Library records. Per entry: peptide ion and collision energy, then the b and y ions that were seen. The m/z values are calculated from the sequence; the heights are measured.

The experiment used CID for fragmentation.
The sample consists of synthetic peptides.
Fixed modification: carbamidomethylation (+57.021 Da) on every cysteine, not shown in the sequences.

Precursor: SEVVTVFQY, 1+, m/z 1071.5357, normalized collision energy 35
516.27 215 b5
556.28 166 y4
615.33 999 b6
657.32 535 y5
756.39 278 y6
762.40 694 b7
855.46 241 y7
890.46 981 b8
984.50 1 y8

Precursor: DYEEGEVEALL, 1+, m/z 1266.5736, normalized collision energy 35
408.14 2 b3
445.27 2 y4
537.18 5 b4
544.33 11 y5
594.20 2 b5
673.38 4 y6
723.25 29 b6
730.40 7 y7
822.32 68 b7
859.44 12 y8
951.36 82 b8
988.48 20 y9
1022.39 361 b9
1135.48 999 b10
1151.55 8 y10

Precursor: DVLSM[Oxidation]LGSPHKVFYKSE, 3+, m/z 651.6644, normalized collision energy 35
215.10 78 b2
235.09 22 y2
328.19 40 b3
337.16 1 y5^2+
363.19 26 y3
386.70 3 y6^2+
415.22 21 b4
450.74 38 y7^2+
519.27 53 y8^2+
526.25 49 y4
527.26 18 b10^2+
562.25 35 b5
567.80 69 y9^2+
591.30 21 b11^2+
639.83 241 y11^2+
640.84 148 b12^2+
673.32 106 y5
675.34 50 b6
696.37 252 y12^2+
714.37 54 b13^2+
732.36 53 b7
769.89 230 y13^2+
772.39 90 y6
795.90 53 b14^2+
813.40 953 y14^2+
819.39 38 b8
859.95 90 b15^2+
869.95 999 y15^2+
900.48 16 y7
903.47 39 b16^2+
916.44 9 b9
919.48 3 y16^2+
1037.54 4 y8
1053.50 16 b10
1134.59 8 y9
1181.60 1 b11
1221.63 1 y10
1278.65 3 y11
1280.67 2 b12
1391.73 1 y12
1427.74 1 b13
1590.80 1 b14

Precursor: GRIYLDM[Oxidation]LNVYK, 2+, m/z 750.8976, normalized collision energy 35
214.13 15 b2
310.18 628 y2
327.21 48 b3
392.21 17 y6^2+
409.24 174 y3
433.22 53 b7^2+
449.72 13 y7^2+
490.28 266 b4
506.26 90 y8^2+
523.29 163 y4
546.78 156 b9^2+
587.79 74 y9^2+
596.31 492 b10^2+
603.36 280 b5
636.37 91 y5
644.34 19 y10^2+
677.84 57 b11^2+
722.39 34 y11^2+
783.41 835 y6
865.42 212 b7
898.43 165 y7
978.51 240 b8
1011.52 91 y8
1092.55 428 b9
1174.58 97 y9
1191.62 999 b10
1287.67 101 y10
1354.68 456 b11

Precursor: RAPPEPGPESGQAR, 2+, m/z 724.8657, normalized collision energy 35
228.15 56 b2
246.16 7 y2
325.20 9 b3
353.19 5 b7^2+
372.69 4 y7^2+
374.21 4 y3
401.20 1 y8^2+
401.71 1 b8^2+
422.25 27 b4
431.24 17 y4
449.72 35 y9^2+
466.24 4 b9^2+
509.75 5 b10^2+
514.24 2 y10^2+
518.27 343 y5
538.26 6 b11^2+
551.29 833 b5
562.77 8 y11^2+
602.29 30 b12^2+
611.30 268 y12^2+
637.81 32 b13^2+
646.82 20 y13^2+
647.31 20 y6
648.35 15 b6
705.37 69 b7
744.36 41 y7
801.38 20 y8
802.42 31 b8
898.44 999 y9
931.46 297 b9
1018.50 24 b10
1027.48 25 y10
1075.52 23 b11
1124.53 66 y11
1203.58 56 b12
1221.59 365 y12
1274.61 94 b13
1292.62 141 y13

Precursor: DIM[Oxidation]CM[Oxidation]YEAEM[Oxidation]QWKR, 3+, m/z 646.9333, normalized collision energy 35
229.12 33 b2
245.15 9 y3^2+
303.21 5 y2
309.18 3 y4^2+
376.15 38 b3
382.70 9 y5^2+
447.22 13 y6^2+
482.74 37 y7^2+
489.29 8 y3
536.18 14 b4
547.26 28 y8^2+
617.35 30 y4
628.79 61 y9^2+
683.22 13 b5
702.31 79 y10^2+
764.39 10 y5
782.32 631 y11^2+
846.28 8 b6
855.84 999 y12^2+
882.84 8 b13^2+
893.43 5 y6
912.38 3 y13^2+
964.47 5 y7
975.33 5 b7
1046.36 2 b8
1093.51 2 y8
1175.41 1 b9
1256.57 1 y9
1322.44 1 b10
1450.50 1 b11

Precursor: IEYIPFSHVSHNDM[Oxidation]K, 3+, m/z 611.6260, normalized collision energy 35
243.13 134 b2
262.11 1 y4^2+
294.15 36 y2
330.64 1 y5^2+
374.16 2 y6^2+
406.20 102 b3
409.18 2 y3
423.69 5 y7^2+
492.22 14 y8^2+
494.25 5 b8^2+
519.28 53 b4
523.22 6 y4
535.74 5 y9^2+
587.30 7 b10^2+
655.83 1 b11^2+
657.80 548 y11^2+
660.28 4 y5
714.34 154 y12^2+
747.31 6 y6
763.40 4 b6
770.36 103 b13^2+
795.87 999 y13^2+
843.88 1 b14^2+
850.43 2 b7
860.39 177 y14^2+
987.49 1 b8
1070.47 1 y9
1086.56 3 b9
1314.59 2 y11

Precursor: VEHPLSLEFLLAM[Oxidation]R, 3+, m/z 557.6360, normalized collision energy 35
175.12 41 y1
183.59 1 b3^2+
197.10 5 y3^2+
229.12 24 b2
232.12 10 b4^2+
253.64 71 y4^2+
310.18 97 y5^2+
322.15 194 y2
332.18 20 b6^2+
366.18 6 b3
383.72 210 y6^2+
388.72 27 b7^2+
393.19 889 y3
448.24 57 y7^2+
453.24 252 b8^2+
463.23 27 b4
504.78 43 y8^2+
506.28 920 y4
526.77 430 b9^2+
548.30 372 y9^2+
576.31 49 b5
583.32 923 b10^2+
604.84 11 y10^2+
619.36 255 y5
639.86 999 b11^2+
653.37 33 y11^2+
663.35 37 b6
675.38 254 b12^2+
721.89 53 y12^2+
748.89 140 b13^2+
766.43 147 y6
776.43 68 b7
786.42 33 y13^2+
895.47 27 y7
905.47 146 b8
1052.54 112 b9
1165.63 54 b10
1278.71 1 b11

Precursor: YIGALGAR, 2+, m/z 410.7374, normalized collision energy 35
175.12 6 y1
208.63 1 y4^2+
244.15 1 y5^2+
246.16 6 y2
277.15 382 b2
303.18 96 y3
329.21 4 y7^2+
334.18 19 b3
405.21 2 b4
416.26 61 y4
487.30 18 y5
518.30 65 b5
544.32 999 y6
575.32 9 b6
646.36 6 b7
657.40 16 y7

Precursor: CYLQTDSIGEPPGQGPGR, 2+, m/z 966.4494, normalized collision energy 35
324.10 5 b2
329.19 9 y3
386.21 32 y4
437.19 25 b3
476.24 1 y10^2+
514.27 6 y5
565.24 18 b4
571.29 24 y6
576.29 1 y12^2+
666.29 11 b5
668.35 28 y7
684.33 1 y14^2+
748.36 14 y15^2+
765.40 999 y8
781.32 32 b6
804.90 13 y16^2+
868.35 14 b7
886.43 2 y17^2+
894.44 45 y9
951.46 191 y10
981.43 46 b8
1038.46 22 b9
1064.55 26 y11
1151.58 67 y12
1167.50 449 b10
1264.55 10 b11
1266.61 29 y13
1361.60 3 b12
1367.66 36 y14
1418.63 5 b13
1495.71 15 y15
1546.68 28 b14
1603.71 10 b15
1608.80 6 y16
1700.76 1 b16
1757.78 4 b17

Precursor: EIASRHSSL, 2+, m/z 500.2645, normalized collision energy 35
219.13 95 y2
222.12 1 y4^2+
243.13 193 b2
300.17 3 y5^2+
306.17 110 y3
314.17 72 b3
343.68 63 y6^2+
347.69 74 b6^2+
379.20 574 y7^2+
391.20 314 b7^2+
401.20 30 b4
434.72 608 b8^2+
435.74 433 y8^2+
443.22 265 y4
557.30 68 b5
599.33 126 y5
686.36 290 y6
694.36 301 b6
757.40 999 y7
781.40 114 b7
868.43 12 b8
870.48 14 y8

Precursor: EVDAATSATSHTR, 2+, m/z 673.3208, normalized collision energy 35
229.12 13 b2
276.17 80 y2
336.67 7 y6^2+
344.15 45 b3
380.19 18 y7^2+
413.23 125 y3
415.18 57 b4
430.71 51 y8^2+
486.22 95 b5
500.26 263 y4
501.75 223 y10^2+
559.27 396 y11^2+
586.26 4 b12^2+
587.27 52 b6
601.31 415 y5
608.80 88 y12^2+
672.34 1 y6
674.30 1 b7
745.34 35 b8
759.37 703 y7
846.38 26 b9
860.42 999 y8
931.46 411 y9
933.42 19 b10
1002.50 100 y10
1070.47 45 b11
1117.52 151 y11
1171.52 31 b12
1216.59 1 y12

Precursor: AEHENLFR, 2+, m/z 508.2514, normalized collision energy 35
175.12 19 y1
201.09 11 b2
234.10 1 b4^2+
275.16 2 y4^2+
291.12 1 b5^2+
322.19 40 y2
338.15 53 b3
347.66 1 b6^2+
408.21 999 y6^2+
421.20 1 b7^2+
435.27 24 y3
467.19 41 b4
472.73 36 y7^2+
549.31 109 y4
581.23 17 b5
678.36 168 y5
694.32 28 b6
815.42 71 y6
841.38 20 b7
944.46 1 y7